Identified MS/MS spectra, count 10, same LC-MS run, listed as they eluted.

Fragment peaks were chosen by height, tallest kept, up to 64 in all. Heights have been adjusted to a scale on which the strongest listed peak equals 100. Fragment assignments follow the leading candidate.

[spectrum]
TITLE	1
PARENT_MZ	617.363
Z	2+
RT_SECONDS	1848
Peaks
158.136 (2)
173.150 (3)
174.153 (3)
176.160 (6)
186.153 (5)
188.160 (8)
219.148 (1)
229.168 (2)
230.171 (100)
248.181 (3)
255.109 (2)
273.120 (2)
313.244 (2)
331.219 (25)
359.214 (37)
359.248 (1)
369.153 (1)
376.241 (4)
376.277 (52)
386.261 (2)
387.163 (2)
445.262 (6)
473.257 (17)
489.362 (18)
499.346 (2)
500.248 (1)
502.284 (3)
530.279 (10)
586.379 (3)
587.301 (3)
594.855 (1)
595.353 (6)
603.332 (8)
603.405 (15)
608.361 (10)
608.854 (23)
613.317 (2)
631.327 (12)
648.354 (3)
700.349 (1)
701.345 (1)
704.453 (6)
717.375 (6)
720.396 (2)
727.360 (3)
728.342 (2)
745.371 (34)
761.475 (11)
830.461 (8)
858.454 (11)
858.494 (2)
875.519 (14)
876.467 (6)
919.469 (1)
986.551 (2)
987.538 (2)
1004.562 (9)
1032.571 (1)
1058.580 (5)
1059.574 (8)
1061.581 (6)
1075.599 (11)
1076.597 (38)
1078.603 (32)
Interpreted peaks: 230.171 is tag ion | 255.109 is int. NGT-H2O | 273.120 is int. NGT | 331.219 is a1+ | 359.214 is b1+ | 359.248 is y1-NH3+ | 376.277 is y1+ | 387.163 is int. NGTN | 445.262 is a2+ | 473.257 is b2+ | 489.362 is y2+ | 502.284 is a3+ | 530.279 is b3+ | 586.379 is y3-NH3+ | 603.332 is a4+ | 603.405 is y3+ | 608.361 is prec-H2O++ | 608.854 is prec-NH3++ | 613.317 is b4-H2O+ | 631.327 is b4+ | 704.453 is y4+ | 717.375 is a5+ | 727.360 is b5-H2O+ | 728.342 is b5-NH3+ | 745.371 is b5+ | 761.475 is y5+ | 830.461 is a6+ | 858.454 is b6+ | 858.494 is y6-NH3+ | 875.519 is y6+
Possible sequences:
1. [TMT6plex]-ENGTNIK[TMT6plex]: 0.99

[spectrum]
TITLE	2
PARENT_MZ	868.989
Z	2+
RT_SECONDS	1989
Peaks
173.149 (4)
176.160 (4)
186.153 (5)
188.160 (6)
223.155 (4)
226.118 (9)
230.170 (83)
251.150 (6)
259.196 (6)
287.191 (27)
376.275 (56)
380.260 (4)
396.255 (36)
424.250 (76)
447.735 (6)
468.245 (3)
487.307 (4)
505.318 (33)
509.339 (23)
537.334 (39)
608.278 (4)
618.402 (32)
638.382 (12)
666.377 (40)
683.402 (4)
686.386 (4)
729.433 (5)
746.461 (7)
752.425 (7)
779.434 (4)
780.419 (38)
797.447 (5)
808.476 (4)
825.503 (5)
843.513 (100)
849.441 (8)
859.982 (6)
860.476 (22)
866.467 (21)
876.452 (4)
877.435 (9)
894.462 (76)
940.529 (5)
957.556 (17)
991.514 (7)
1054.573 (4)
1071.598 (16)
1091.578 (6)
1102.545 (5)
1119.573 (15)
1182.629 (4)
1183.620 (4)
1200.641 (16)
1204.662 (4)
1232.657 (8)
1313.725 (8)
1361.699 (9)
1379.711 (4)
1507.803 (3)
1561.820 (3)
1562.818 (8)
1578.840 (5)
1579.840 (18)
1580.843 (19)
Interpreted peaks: 223.155 is int. HL-CO | 226.118 is int. PQ | 230.170 is tag ion | 251.150 is int. HL | 259.196 is a1+ | 287.191 is b1+ | 376.275 is y1+ | 396.255 is a2+ | 424.250 is b2+ | 447.735 is b6++ | 468.245 is int. PQLE | 487.307 is y2-H2O+ | 505.318 is y2+ | 509.339 is a3+ | 537.334 is b3+ | 618.402 is y3+ | 638.382 is a4+ | 666.377 is b4+ | 729.433 is y4-NH3+ | 746.461 is y4+ | 752.425 is a5+ | 780.419 is b5+ | 825.503 is y5-H2O+ | 843.513 is y5+ | 859.982 is prec-H2O++ | 860.476 is prec-NH3++ | 866.467 is a6+ | 876.452 is b6-H2O+ | 877.435 is b6-NH3+ | 894.462 is b6+ | 940.529 is y6-NH3+ | 957.556 is y6+ | 991.514 is b7+ | 1054.573 is y7-NH3+ | 1071.598 is y7+ | 1091.578 is a8+ | 1102.545 is b8-NH3+ | 1119.573 is b8+ | 1182.629 is y8-H2O+ | 1183.620 is y8-NH3+ | 1200.641 is y8+ | 1204.662 is a9+ | 1232.657 is b9+ | 1313.725 is y9+ | 1361.699 is b10+
Possible sequences:
1. [TMT6plex]-GHLENNPQLEK[TMT6plex]: 0.99

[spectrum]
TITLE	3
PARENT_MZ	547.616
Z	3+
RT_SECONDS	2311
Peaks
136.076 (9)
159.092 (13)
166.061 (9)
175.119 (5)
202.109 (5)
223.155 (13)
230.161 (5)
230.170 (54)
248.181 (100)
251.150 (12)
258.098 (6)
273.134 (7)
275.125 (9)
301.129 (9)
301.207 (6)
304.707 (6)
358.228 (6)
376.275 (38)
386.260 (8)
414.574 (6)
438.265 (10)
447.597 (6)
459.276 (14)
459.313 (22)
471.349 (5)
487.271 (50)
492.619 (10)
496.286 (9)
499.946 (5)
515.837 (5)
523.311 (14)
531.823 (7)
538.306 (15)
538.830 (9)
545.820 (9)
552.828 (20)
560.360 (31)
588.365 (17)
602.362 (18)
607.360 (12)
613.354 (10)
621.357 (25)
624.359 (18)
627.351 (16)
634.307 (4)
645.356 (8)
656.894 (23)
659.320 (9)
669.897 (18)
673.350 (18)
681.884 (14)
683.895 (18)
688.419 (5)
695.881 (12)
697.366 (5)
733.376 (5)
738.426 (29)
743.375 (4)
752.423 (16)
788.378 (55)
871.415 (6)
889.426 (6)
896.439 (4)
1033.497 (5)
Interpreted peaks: 159.092 is Imm-W | 230.170 is tag ion | 301.207 is b1+ | 358.228 is b2+ | 376.275 is y1+ | 459.276 is a3+ | 459.313 is y2-CH4SO+ | 487.271 is b3+ | 523.311 is y2+ | 560.360 is y3-CH4SO+ | 624.359 is y3+ | 645.356 is a4+ | 673.350 is b4+ | 688.419 is y4-CH4SO+ | 752.423 is y4+ | 788.378 is b5+ | 871.415 is b6-H2O+ | 889.426 is b6+
Possible sequences:
1. [TMT6plex]-AGEWDTQTM[Oxidation]K[TMT6plex]: 0.99

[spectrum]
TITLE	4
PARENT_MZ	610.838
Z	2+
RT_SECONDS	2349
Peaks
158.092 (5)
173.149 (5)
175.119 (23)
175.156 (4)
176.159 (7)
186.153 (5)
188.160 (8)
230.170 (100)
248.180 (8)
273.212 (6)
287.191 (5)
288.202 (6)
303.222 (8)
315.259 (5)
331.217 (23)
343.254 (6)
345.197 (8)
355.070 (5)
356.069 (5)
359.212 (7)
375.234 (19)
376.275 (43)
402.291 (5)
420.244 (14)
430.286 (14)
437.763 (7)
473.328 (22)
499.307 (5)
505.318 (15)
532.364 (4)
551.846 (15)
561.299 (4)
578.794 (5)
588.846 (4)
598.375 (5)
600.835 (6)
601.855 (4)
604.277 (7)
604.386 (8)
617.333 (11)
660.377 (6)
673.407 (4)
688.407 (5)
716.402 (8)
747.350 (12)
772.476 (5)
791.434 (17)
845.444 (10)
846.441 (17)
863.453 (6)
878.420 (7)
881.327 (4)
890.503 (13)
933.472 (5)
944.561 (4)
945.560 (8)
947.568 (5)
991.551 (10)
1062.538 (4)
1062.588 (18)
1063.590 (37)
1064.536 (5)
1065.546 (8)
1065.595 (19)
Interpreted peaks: 158.092 is y1-NH3+ | 175.119 is y1+ | 230.170 is tag ion | 288.202 is y2+ | 315.259 is a1+ | 343.254 is b1+ | 375.234 is y3+ | 561.299 is y5+ | 660.377 is b4+ | 846.441 is b6+ | 878.420 is y8+ | 933.472 is b7+
Possible sequences:
1. [TMT6plex]-LTSEADSLR: 0.90

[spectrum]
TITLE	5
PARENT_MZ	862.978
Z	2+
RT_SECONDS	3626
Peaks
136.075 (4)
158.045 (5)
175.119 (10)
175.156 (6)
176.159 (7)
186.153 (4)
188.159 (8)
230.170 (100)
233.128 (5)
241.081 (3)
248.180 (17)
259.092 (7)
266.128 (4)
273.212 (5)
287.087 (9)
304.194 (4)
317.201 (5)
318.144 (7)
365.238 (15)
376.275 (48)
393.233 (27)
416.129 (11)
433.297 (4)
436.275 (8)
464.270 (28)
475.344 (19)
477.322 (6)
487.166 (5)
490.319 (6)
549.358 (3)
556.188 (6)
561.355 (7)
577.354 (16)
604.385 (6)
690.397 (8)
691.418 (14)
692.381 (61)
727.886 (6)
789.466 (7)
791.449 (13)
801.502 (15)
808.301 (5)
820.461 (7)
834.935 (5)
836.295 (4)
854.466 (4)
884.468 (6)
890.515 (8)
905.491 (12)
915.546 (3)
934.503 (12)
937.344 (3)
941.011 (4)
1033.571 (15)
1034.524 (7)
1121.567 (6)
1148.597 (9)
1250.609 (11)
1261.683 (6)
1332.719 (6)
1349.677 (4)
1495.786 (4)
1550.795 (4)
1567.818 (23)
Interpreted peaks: 136.075 is Imm-Y | 230.170 is tag ion | 365.238 is a1+ | 376.275 is y1+ | 393.233 is b1+ | 436.275 is a2+ | 464.270 is b2+ | 475.344 is y2+ | 549.358 is a3+ | 577.354 is b3+ | 604.385 is y3+ | 691.418 is y4+ | 692.381 is b4+ | 791.449 is b5+ | 820.461 is y5+ | 854.466 is prec-NH3++ | 905.491 is b6+ | 934.503 is y6+ | 1033.571 is y7+ | 1121.567 is b8+ | 1148.597 is y8+ | 1250.609 is b9+ | 1261.683 is y9+ | 1332.719 is y10+ | 1349.677 is b10+
Possible sequences:
1. [TMT6plex]-YALDVNESEVK[TMT6plex]: 0.99

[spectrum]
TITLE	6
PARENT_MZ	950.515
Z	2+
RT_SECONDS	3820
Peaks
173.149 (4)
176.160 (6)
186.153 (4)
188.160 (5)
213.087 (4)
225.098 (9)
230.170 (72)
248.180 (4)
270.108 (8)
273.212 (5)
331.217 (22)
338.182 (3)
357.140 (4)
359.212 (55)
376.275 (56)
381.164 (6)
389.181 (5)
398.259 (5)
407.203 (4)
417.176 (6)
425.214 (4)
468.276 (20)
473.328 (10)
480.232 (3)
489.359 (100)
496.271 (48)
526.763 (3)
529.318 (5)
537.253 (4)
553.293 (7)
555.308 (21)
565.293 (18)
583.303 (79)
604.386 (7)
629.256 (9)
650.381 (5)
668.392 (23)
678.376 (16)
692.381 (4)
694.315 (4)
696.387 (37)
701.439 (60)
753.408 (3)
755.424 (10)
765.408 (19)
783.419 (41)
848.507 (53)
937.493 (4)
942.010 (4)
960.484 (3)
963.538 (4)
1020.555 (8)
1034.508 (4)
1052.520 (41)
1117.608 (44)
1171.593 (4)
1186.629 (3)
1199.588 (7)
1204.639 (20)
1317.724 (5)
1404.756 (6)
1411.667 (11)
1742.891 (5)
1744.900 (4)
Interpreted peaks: 213.087 is int. PD | 225.098 is int. HS | 230.170 is tag ion | 270.108 is int. PGD | 331.217 is a1+ | 338.182 is int. HSI | 357.140 is int. SPGD | 359.212 is b1+ | 376.275 is y1+ | 417.176 is int. PGDF | 425.214 is int. HSIS | 468.276 is a2+ | 489.359 is y2+ | 496.271 is b2+ | 526.763 is b8++ | 555.308 is a3+ | 565.293 is b3-H2O+ | 583.303 is b3+ | 604.386 is y3+ | 629.256 is int. PGDFPD | 668.392 is a4+ | 678.376 is b4-H2O+ | 696.387 is b4+ | 701.439 is y4+ | 755.424 is a5+ | 765.408 is b5-H2O+ | 783.419 is b5+ | 848.507 is y5+ | 937.493 is b7+ | 963.538 is y6+ | 1020.555 is y7+ | 1034.508 is b8-H2O+ | 1052.520 is b8+ | 1117.608 is y8+ | 1171.593 is a9+ | 1186.629 is y9-H2O+ | 1199.588 is b9+ | 1204.639 is y9+ | 1317.724 is y10+ | 1404.756 is y11+ | 1411.667 is b11+
Possible sequences:
1. [TMT6plex]-EHSISPGDFPDIK[TMT6plex]: 0.99

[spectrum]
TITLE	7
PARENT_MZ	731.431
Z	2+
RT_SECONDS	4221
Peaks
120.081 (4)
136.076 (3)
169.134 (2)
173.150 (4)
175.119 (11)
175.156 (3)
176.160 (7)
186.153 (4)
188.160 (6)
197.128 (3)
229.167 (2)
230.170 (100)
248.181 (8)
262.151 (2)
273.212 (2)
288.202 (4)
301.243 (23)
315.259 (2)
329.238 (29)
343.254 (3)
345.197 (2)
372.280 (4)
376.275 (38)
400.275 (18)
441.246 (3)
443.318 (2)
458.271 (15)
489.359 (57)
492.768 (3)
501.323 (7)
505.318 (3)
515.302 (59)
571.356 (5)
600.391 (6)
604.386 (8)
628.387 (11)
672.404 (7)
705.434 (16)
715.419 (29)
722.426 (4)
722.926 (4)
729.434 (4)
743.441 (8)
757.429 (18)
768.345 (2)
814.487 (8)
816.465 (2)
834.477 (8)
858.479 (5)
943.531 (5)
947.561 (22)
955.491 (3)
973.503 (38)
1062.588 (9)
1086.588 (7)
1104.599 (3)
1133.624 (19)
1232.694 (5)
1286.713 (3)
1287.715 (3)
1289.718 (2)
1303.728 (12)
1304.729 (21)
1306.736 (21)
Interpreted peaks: 230.170 is tag ion | 301.243 is a1+ | 329.238 is b1+ | 372.280 is a2+ | 376.275 is y1+ | 400.275 is b2+ | 489.359 is y2+ | 515.302 is b3+ | 600.391 is a4+ | 604.386 is y3+ | 628.387 is b4+ | 705.434 is y4+ | 722.426 is prec-H2O++ | 722.926 is prec-H2O++ isotope | 729.434 is a5+ | 757.429 is b5+ | 816.465 is y5-H2O+ | 834.477 is y5+ | 858.479 is b6+ | 947.561 is y6+ | 955.491 is b7-H2O+ | 973.503 is b7+ | 1062.588 is y7+ | 1086.588 is b8+ | 1133.624 is y8+
Possible sequences:
1. [TMT6plex]-VADLETDLK[TMT6plex]: 0.99

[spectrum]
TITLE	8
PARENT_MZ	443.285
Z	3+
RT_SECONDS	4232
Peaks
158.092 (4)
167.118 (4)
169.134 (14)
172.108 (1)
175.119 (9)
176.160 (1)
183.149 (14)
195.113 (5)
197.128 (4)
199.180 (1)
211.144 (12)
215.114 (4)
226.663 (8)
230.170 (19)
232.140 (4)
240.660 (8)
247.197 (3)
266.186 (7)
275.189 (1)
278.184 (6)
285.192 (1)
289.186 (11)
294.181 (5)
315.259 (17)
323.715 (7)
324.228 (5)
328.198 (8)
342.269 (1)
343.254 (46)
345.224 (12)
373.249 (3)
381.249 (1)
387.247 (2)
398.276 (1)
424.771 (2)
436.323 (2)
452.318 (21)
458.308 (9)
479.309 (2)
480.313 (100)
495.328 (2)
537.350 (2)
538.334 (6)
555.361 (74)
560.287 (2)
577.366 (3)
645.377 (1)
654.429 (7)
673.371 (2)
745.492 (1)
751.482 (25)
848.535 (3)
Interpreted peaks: 158.092 is y1-NH3+ | 167.118 is int. PP-CO | 169.134 is int. PV-CO | 175.119 is y1+ | 183.149 is int. PI-CO | 195.113 is int. PP | 197.128 is int. PV | 211.144 is int. PI | 215.114 is y2-NH3+ | 230.170 is tag ion | 232.140 is y2+ | 240.660 is b2++ | 278.184 is y5++ | 289.186 is b3++ | 294.181 is int. PPV | 315.259 is a1+ | 324.228 is int. PIL | 328.198 is y3-NH3+ | 343.254 is b1+ | 345.224 is y3+ | 381.249 is int. PILG | 387.247 is b5++ | 424.771 is y8++ | 452.318 is a2+ | 458.308 is y4+ | 480.313 is b2+ | 538.334 is y5-NH3+ | 555.361 is y5+ | 577.366 is b3+ | 654.429 is y6+ | 751.482 is y7+ | 848.535 is y8+
Possible sequences:
1. [TMT6plex]-LHPPVPILGR: 0.99

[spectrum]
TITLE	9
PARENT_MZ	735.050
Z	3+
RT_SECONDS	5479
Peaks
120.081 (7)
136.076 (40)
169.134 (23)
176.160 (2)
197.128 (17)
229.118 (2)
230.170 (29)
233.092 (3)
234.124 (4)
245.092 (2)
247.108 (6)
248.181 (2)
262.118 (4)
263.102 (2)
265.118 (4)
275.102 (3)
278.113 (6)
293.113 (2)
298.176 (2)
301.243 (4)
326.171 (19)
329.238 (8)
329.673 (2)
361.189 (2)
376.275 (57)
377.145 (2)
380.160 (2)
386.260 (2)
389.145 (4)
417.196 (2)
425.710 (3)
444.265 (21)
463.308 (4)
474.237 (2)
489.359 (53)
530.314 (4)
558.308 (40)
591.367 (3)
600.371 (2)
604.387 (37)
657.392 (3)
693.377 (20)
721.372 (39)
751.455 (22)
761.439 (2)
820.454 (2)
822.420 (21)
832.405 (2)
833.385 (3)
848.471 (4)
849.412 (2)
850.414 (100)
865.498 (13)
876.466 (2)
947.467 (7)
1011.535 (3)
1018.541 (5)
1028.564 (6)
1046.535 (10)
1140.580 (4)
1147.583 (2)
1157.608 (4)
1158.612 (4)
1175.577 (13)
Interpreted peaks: 120.081 is Imm-F | 136.076 is Imm-Y | 169.134 is int. PV-CO | 197.128 is int. PV | 229.118 is int. VE | 230.170 is tag ion | 234.124 is int. NF-CO | 262.118 is int. NF | 263.102 is int. FD | 265.118 is int. YE-CO | 275.102 is int. YE-H2O | 278.113 is int. NY | 293.113 is int. YE | 301.243 is a1+ | 326.171 is int. EPV | 329.238 is b1+ | 376.275 is y1+ | 377.145 is int. NFD | 444.265 is b2+ | 489.359 is y2+ | 530.314 is a3+ | 558.308 is b3+ | 604.387 is y3+ | 693.377 is a4+ | 721.372 is b4+ | 751.455 is y4+ | 822.420 is a5+ | 832.405 is b5-H2O+ | 833.385 is b5-NH3+ | 848.471 is y5-NH3+ | 850.414 is b5+ | 865.498 is y5+ | 947.467 is b6+ | 1011.535 is y6-NH3+ | 1018.541 is a7+ | 1028.564 is y6+ | 1046.535 is b7+ | 1140.580 is y7-NH3+ | 1147.583 is a8+ | 1157.608 is y7+ | 1158.612 is y7+ isotope | 1175.577 is b8+
Possible sequences:
1. [TMT6plex]-VDNYEPVEYNFDIK[TMT6plex]: 0.99

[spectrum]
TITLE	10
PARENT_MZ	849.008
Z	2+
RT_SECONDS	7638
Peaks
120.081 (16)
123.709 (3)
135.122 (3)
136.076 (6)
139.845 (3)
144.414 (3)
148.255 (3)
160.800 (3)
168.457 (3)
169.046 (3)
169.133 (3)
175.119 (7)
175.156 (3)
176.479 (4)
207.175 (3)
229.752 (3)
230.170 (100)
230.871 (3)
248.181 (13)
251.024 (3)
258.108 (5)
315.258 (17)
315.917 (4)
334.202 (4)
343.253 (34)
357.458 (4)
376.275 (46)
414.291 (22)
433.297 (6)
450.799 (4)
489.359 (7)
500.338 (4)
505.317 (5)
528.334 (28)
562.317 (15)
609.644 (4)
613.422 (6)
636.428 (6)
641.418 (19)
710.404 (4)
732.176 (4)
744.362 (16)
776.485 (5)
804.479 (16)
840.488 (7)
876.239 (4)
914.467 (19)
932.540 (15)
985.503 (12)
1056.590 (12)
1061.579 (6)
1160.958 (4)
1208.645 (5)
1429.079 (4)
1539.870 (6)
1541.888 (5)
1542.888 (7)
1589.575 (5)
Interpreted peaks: 120.081 is Imm-F | 136.076 is Imm-Y | 230.170 is tag ion | 258.108 is int. QE | 315.258 is a1+ | 343.253 is b1+ | 376.275 is y1+ | 414.291 is b2+ | 489.359 is y2+ | 500.338 is a3+ | 528.334 is b3+ | 613.422 is a4+ | 636.428 is y3+ | 641.418 is b4+ | 776.485 is a5+ | 804.479 is b5+ | 840.488 is prec-NH3++ | 932.540 is b6+ | 1056.590 is y6+ | 1061.579 is b7+ | 1208.645 is b8+
Possible sequences:
1. [TMT6plex]-LANLYQEFIK[TMT6plex]: 0.99

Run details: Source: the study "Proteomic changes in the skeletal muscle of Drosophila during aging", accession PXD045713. Species: Drosophila melanogaster. Experimental condition: run type: fraction series; strain: w1118; material: thorax (skeletal muscle), male; mixed conditions: age 1 week and 8 weeks; fraction: 10. The proteins had been digested by trypsin. MS instrument: Orbitrap Fusion | fragmentation: HCD.